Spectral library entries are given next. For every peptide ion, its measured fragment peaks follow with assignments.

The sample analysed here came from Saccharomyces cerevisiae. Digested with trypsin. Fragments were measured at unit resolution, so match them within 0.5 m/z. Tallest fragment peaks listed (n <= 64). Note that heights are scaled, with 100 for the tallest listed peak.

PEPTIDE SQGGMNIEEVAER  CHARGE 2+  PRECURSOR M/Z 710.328
> (201.14 10)
> (216.14 47) [b2]
> (238.20 17)
> (270.24 10)
> (273.16 27) [b3]
> (276.10 9)
> (304.14 13) [y2]
> (306.17 10)
> (315.15 10)
> (330.18 17) [b4]
> (358.22 18) [y3-NH3]
> (375.24 52) [y3]
> (447.77 9)
> (459.19 9)
> (461.21 10)
> (461.22 15) [b5]
> (473.30 9)
> (475.32 13)
> (484.26 10)
> (498.24 13)
> (522.74 9)
> (541.21 11)
> (554.29 13)
> (560.29 10)
> (576.25 9)
> (594.31 16)
> (595.33 11)
> (596.30 10)
> (597.82 10)
> (602.83 10) [y11++]
> (603.32 22)
> (603.34 41) [y5]
> (608.33 11)
> (618.22 10)
> (619.31 9)
> (642.33 10)
> (653.32 17)
> (667.57 11)
> (671.34 29) [b7-NH3]
> (672.31 13) [b7-NH3 13C]
> (677.87 9)
> (678.35 15)
> (683.84 13)
> (684.35 12)
> (688.34 24) [b7]
> (692.36 9)
> (692.85 9)
> (693.85 9)
> (700.91 10)
> (701.37 23) [p-H2O++]
> (701.86 64)
> (702.36 45)
> (707.43 10)
> (714.38 12) [y6-H2O]
> (732.39 100) [y6]
> (733.39 44) [y6 13C]
> (818.39 11)
> (845.48 10) [y7]
> (846.47 15)
> (959.51 10) [y8]
> (960.52 17)
> (1090.57 13) [y9]
> (1148.59 14)
> (1206.61 10)
Assignment confidence: high

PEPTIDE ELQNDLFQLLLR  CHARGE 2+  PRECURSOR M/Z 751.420
> (337.26 13)
> (353.22 17) [b3-H2O]
> (358.19 14)
> (364.17 9)
> (401.33 15) [y3]
> (410.20 8)
> (411.31 11)
> (422.22 10)
> (453.31 11)
> (454.21 8)
> (454.23 8)
> (457.31 12) [a4]
> (468.25 11) [b4-NH3]
> (484.35 14)
> (485.28 26) [b4]
> (514.41 29) [y4]
> (515.41 8) [y4 13C]
> (519.30 9)
> (522.31 9)
> (535.25 9)
> (557.88 11)
> (567.25 7)
> (578.79 11)
> (582.29 26) [b5-H2O]
> (582.38 8)
> (582.43 7)
> (587.90 9)
> (600.31 22) [b5]
> (602.31 11)
> (613.56 10)
> (621.39 15)
> (622.38 9)
> (630.91 12)
> (631.40 16)
> (632.40 8)
> (638.37 9)
> (642.47 56) [y5]
> (643.47 18) [y5 13C]
> (644.47 24)
> (651.37 12)
> (664.87 13)
> (688.42 10)
> (695.37 10) [b6-H2O]
> (697.38 8)
> (697.43 9)
> (701.67 14)
> (701.86 13)
> (725.96 12)
> (733.93 14)
> (740.48 8)
> (769.12 15)
> (775.43 9)
> (789.54 100) [y6]
> (790.53 16) [y6 13C]
> (791.55 8)
> (846.02 13)
> (889.54 12)
> (902.61 20) [y7]
> (902.63 8)
> (1017.65 20) [y8]
> (1087.45 12)
> (1131.69 9) [y9]
> (1133.70 11)
> (1242.74 9) [y10-NH3]
Assignment confidence: high